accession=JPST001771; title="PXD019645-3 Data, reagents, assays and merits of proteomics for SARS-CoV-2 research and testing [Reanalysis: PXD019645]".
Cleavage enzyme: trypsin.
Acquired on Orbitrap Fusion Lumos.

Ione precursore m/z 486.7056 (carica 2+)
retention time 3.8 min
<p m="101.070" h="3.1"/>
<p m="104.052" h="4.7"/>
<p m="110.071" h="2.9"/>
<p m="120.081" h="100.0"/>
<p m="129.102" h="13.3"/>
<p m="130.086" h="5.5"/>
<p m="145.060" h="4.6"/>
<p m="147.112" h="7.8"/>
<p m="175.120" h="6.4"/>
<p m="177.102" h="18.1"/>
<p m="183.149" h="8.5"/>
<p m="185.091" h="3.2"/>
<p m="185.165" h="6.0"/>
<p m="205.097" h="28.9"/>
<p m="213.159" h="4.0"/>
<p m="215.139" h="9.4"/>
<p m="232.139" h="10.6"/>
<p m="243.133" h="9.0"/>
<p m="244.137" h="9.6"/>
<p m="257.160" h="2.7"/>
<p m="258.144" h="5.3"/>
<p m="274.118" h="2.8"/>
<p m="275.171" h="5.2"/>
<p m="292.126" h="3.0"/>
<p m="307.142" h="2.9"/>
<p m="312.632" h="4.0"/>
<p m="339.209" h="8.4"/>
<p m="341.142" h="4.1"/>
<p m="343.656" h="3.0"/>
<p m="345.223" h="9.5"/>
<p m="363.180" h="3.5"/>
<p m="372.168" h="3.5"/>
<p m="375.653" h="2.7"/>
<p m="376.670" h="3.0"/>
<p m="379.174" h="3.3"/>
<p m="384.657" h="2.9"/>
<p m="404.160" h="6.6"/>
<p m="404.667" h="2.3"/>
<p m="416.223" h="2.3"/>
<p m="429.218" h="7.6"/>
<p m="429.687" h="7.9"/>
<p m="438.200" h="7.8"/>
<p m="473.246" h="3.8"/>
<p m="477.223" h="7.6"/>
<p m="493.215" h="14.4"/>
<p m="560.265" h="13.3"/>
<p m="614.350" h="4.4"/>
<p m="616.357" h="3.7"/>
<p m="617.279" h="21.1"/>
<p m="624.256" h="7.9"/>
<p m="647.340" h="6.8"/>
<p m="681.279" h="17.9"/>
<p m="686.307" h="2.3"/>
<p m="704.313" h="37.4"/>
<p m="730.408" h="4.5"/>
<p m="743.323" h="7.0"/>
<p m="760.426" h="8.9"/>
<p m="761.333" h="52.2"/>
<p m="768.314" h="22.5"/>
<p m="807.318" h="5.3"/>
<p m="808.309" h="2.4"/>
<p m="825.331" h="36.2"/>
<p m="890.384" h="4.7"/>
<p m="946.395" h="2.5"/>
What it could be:
1) FGSGMNM[+15.9949]GR [0.50]
2) FGSGM[+15.9949]NMGR [0.45]
Peak assignments (best match):
120.08,imm. F
761.33,y8-CH4SO
704.31,y7-CH4SO
825.33,y8
205.10,b2
768.31,y7
617.28,y6-CH4SO
177.10,a2
681.28,y6
493.22,y4
232.14,y2
624.26,y5
429.22,y4-CH4SO
404.16,y8-H2O^2+
175.12,y1
807.32,y8-H2O
104.05,imm. M
145.06,GS internal
341.14,y6^2+
312.63,y5^2+
379.17,y3
292.13,b3
384.66,y7^2+
274.12,b3-H2O
375.65,y7-H2O^2+
808.31,y8-NH3